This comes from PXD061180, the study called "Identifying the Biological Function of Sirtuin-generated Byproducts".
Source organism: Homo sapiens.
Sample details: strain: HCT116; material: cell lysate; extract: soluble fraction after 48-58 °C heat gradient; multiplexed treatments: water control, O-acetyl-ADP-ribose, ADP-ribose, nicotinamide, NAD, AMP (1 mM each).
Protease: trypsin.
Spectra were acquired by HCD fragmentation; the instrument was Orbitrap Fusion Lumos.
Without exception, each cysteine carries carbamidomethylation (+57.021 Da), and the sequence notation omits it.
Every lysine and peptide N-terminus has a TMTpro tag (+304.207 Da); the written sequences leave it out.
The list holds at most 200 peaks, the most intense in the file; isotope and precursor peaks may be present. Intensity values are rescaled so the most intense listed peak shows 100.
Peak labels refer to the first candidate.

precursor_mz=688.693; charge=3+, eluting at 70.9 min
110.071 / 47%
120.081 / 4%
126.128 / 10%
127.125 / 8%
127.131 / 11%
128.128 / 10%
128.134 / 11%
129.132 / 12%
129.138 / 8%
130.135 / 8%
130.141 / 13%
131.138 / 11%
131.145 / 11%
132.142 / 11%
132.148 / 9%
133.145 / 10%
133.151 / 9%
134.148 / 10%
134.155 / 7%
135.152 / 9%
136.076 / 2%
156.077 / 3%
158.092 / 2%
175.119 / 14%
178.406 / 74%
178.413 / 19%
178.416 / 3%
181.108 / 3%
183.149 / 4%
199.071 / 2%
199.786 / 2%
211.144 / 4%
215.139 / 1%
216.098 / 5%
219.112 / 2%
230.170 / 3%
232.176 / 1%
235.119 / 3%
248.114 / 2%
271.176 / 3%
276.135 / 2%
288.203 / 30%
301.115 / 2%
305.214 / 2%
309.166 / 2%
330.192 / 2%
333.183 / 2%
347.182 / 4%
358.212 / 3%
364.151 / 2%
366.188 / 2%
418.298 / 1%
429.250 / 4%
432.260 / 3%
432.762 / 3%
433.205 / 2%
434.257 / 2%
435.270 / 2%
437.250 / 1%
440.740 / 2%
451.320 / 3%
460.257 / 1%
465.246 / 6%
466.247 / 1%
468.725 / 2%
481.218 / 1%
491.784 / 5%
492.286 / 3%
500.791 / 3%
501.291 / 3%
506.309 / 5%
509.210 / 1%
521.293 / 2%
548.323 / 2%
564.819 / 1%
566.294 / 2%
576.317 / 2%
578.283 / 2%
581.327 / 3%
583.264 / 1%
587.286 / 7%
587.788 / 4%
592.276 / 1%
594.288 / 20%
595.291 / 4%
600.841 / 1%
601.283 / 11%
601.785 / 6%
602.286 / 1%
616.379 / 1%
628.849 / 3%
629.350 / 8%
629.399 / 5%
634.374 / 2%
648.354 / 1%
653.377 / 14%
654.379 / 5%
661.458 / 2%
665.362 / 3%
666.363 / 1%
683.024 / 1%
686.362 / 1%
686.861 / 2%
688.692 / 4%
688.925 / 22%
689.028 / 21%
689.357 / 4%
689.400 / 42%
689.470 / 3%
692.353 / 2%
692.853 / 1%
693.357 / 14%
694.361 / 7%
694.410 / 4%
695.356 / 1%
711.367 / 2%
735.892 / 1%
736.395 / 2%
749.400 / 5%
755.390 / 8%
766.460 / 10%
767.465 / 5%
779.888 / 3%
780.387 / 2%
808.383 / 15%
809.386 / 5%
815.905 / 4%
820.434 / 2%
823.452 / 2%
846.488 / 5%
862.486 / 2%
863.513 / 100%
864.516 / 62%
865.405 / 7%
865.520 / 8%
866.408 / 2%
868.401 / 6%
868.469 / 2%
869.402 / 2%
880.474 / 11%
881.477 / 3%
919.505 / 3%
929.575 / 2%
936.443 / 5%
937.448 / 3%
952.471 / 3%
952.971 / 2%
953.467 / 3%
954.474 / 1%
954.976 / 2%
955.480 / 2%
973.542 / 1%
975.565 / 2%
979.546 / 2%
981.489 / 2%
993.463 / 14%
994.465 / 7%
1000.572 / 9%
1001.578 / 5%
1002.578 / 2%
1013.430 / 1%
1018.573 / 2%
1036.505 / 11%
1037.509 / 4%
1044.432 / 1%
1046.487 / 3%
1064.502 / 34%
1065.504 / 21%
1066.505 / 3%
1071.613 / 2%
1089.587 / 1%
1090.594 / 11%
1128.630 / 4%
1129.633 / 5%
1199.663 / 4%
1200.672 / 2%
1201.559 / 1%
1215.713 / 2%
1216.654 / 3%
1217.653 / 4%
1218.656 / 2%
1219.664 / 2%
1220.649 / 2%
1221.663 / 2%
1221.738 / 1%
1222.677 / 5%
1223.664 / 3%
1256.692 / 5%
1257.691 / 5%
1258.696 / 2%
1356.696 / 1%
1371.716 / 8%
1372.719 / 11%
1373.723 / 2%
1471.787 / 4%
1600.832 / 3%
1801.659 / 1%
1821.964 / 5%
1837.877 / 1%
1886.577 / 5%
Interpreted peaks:
y_1+ +R	175.12
y_2+ +L	288.20
y_3+ +F	435.27
y_4+ +A	506.31
y_5+ +F	653.38
y_6+ +L	766.46
y_7+ +P	863.51
y_7++	432.26
y_8+ +H	1000.57
y_8++	500.79
y_9+ +A	1071.61
y_10+ +G	1128.63
y_10++	564.82
y_11+ +A	1199.66
y_12+ +G	1256.69
y_12++	628.85
y_13+ +N(deam)	1371.72
y_13++	686.36
y_14++ +V	735.89
b_1+ +C	465.25
b_2+ +E	594.29
b_3+ +V	693.36
b_4+ +N(deam)	808.38
b_5+ +G	865.41
b_6+ +A	936.44
b_7+ +G	993.46
b_8+ +A	1064.50
b_9+ +H	1201.56
b_9++	601.28
b_12++ +PLF	779.89
y_1-NH3+	158.09
y_2-NH3+	271.18
y_7-NH3+	846.49
b_8-H2O+	1046.49
b_9-H2O++	592.28
a_1+	437.25
a_2+	566.29
a_3+	665.36
a_4+	780.39
a_8+	1036.51
precursor-NH3+++	683.02
precursor+++	688.69
internal-PL-CO	183.15
internal-PL	211.14
internal-FA	219.11
internal-HP	235.12
internal-N(deam)GAG	301.12
internal-PLF	358.21
internal-PLFA	429.25
internal-PLFAF	576.32
internal-PLFAFL	689.40
imm(H)	110.07
imm(F)	120.08
tag ion	305.21
tag reporter	126.13
tag reporter	127.13
tag reporter	127.13
tag reporter	128.13
tag reporter	128.13
tag reporter	129.13
tag reporter	129.14
tag reporter	130.14
tag reporter	130.14
tag reporter	131.14
tag reporter	131.15
tag reporter	132.14
tag reporter	132.15
tag reporter	133.15
tag reporter	133.15
tag reporter	134.15
tag reporter	134.16
tag reporter	135.15
y_7++ isotope	432.76
b_1+ isotope	466.25
y_8++ isotope	501.29
b_2+ isotope	595.29
b_9++ isotope	601.79
b_9++ 2nd isotope	602.29
y_5+ isotope	654.38
a_3+ isotope	666.36
y_13++ isotope	686.86
b_3+ isotope	694.36
y_14++ isotope	736.40
y_6+ isotope	767.47
b_4+ isotope	809.39
y_7+ isotope	864.52
y_7+ 2nd isotope	865.52
b_5+ isotope	866.41
b_6+ isotope	937.45
b_7+ isotope	994.47
y_8+ isotope	1001.58
y_8+ 2nd isotope	1002.58
a_8+ isotope	1037.51
b_8+ isotope	1065.50
b_8+ 2nd isotope	1066.51
y_10+ isotope	1129.63
y_11+ isotope	1200.67
y_12+ isotope	1257.69
y_12+ 2nd isotope	1258.70
y_13+ isotope	1372.72
y_13+ 2nd isotope	1373.72
Possible peptides:
#1 CEVN(deam)GAGAHPLFAFLR | 0.99
PTMs: deamidation on N4
Molecular formula: C87[13C]7H143N23[15N]2O25S
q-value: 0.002
From protein: Glutathione peroxidase 1 (GPX1, P07203)
Residues: 115-130
Neutral mass: 2063.057 Da
Order taken from the database: none